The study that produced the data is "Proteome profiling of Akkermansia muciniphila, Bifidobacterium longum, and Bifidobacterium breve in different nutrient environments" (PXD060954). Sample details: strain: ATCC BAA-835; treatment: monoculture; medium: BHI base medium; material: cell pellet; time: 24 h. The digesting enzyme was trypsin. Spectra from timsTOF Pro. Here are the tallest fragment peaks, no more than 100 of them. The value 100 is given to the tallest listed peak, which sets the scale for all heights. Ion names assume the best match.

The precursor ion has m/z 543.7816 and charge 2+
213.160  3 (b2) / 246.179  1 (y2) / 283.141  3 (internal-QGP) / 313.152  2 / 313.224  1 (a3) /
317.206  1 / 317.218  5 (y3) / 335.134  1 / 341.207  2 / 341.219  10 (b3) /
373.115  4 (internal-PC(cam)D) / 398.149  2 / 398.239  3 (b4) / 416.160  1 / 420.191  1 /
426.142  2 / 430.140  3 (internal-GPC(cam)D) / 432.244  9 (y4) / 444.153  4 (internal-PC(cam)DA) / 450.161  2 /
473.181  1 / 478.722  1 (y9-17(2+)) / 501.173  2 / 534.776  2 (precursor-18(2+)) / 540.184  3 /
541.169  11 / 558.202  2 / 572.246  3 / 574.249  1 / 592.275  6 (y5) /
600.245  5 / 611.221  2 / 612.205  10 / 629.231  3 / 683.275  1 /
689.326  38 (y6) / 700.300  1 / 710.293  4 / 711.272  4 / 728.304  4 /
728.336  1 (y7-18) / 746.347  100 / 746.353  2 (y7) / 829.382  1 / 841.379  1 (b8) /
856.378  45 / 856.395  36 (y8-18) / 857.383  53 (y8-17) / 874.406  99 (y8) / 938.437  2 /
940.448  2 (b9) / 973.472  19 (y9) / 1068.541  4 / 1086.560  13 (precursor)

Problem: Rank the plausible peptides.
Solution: LVQGPC(cam)DAVK
Confidence: 99%
Next best: none in contention

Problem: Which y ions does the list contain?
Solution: y2, y3, y4, y5, y6, y7, y8 and y9.